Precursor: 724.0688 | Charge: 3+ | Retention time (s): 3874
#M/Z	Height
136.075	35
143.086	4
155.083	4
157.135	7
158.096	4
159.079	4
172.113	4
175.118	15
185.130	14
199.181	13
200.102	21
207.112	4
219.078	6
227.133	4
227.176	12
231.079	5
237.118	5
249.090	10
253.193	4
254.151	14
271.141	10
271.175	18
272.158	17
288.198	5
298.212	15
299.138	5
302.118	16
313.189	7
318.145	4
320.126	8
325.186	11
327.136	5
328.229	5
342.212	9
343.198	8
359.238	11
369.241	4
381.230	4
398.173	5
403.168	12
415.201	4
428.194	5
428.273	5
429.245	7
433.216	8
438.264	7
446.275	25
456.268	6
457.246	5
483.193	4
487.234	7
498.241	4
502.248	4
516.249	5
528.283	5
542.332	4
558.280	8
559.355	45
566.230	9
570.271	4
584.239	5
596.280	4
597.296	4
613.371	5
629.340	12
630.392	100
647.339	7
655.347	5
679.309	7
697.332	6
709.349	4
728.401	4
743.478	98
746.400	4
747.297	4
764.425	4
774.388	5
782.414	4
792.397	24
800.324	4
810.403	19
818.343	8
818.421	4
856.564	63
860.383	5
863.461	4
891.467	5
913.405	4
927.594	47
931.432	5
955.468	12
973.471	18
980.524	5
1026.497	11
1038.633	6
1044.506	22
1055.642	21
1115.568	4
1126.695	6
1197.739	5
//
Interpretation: LLTM(ox)ATYYAAQALIALSALR
Chance of being right: 99%
Close rivals: none found
Molecular formula: C99H164N24O28S
Theoretical neutral mass: 2169.1868 Da
Mass error: -1.0 ppm
Backbone bonds with an ion: 16 of 19
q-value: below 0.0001
Measured neutral mass: 2169.185 Da
Stretches of unproven order: M4-T6
Ions assigned: imm. Y 136.08; AL-CO internal 157.14; y1 175.12; AL internal 185.13; a2 199.18; AQ internal 200.10; M(ox)A internal 219.08; b2 227.18; TM(ox)-H2O internal 231.08; TM(ox) internal 249.09; ALS-H2O internal 254.15; AAQ internal 271.14; y2-NH3 271.18; ALS internal 272.16; y2 288.20; ALI internal 298.21; YY-CO internal 299.14; TM(ox)A-H2O internal 302.12; QAL internal 313.19; TM(ox)A internal 320.13; YY internal 327.14; b3 328.23; y3-NH3 342.21; ALSA internal 343.20; y3 359.24; YYA internal 398.17; y4-NH3 429.25; y4 446.28; b4-H2O 457.25; M(ox)ATY internal 483.19; b5-H2O 528.28; y5-NH3 542.33; y5 559.36; y6-NH3 613.37; b6-H2O 629.34; y6 630.39; b6 647.34; y7 743.48; a7 782.41; b7-H2O 792.40; b7 810.40; y8 856.56; y9 927.59; b8-H2O 955.47; b8 973.47; b9-H2O 1026.50; y10-NH3 1038.63; b9 1044.51; y10 1055.64; y11 1126.70; y12 1197.74

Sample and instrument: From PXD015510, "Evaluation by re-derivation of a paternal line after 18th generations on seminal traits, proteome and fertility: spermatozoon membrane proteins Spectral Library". The biological source of the sample is Oryctolagus cuniculus cuniculus. Recorded for this sample: strain: paternal line R; material: spermatozoa. Proteins were proteolysed with trypsin. Instrument for these spectra: TripleTOF 5600.